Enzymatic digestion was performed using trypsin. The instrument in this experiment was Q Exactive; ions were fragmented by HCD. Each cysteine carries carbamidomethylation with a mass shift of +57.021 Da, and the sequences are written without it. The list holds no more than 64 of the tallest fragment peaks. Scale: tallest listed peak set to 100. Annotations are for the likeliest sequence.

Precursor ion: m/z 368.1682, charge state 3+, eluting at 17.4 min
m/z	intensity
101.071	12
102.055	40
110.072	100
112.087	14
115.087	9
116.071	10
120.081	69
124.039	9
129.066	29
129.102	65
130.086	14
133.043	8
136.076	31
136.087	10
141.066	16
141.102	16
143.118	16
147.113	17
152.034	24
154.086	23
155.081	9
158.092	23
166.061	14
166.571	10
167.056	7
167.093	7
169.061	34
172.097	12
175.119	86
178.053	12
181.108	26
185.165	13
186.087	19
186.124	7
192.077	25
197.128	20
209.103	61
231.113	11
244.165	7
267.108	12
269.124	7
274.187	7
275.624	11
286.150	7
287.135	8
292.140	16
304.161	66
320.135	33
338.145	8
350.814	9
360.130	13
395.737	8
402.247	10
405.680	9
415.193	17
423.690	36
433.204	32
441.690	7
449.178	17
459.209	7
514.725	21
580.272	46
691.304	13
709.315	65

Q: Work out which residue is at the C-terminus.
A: That is arginine (R).

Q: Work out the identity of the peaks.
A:
175.119: y1
304.161: y2
433.204: y3
580.272: y4
709.315: y5
423.690: y6++
459.209: y7++
186.087: b2
286.150: y2-H2O
287.135: y2-NH3
415.193: y3-H2O
691.304: y5-H2O
514.725: y8-NH3++
169.061: b2-NH3
158.092: a2
181.108: internal-AH-CO
209.103: internal-AH
267.108: internal-HE
320.135: internal-AHE-H2O
338.145: internal-AHE
101.071: imm Q
102.055: imm E
110.072: imm H
112.087: imm R-NH3
120.081: imm F

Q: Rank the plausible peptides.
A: GQAHEFEER (99%)

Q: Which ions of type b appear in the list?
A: b2.

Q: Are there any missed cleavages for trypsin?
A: No site was missed.

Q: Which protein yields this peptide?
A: Receptor protein-tyrosine kinase (A0A1I8GUD0), residues 1083 to 1091 (shared; other genes: 2).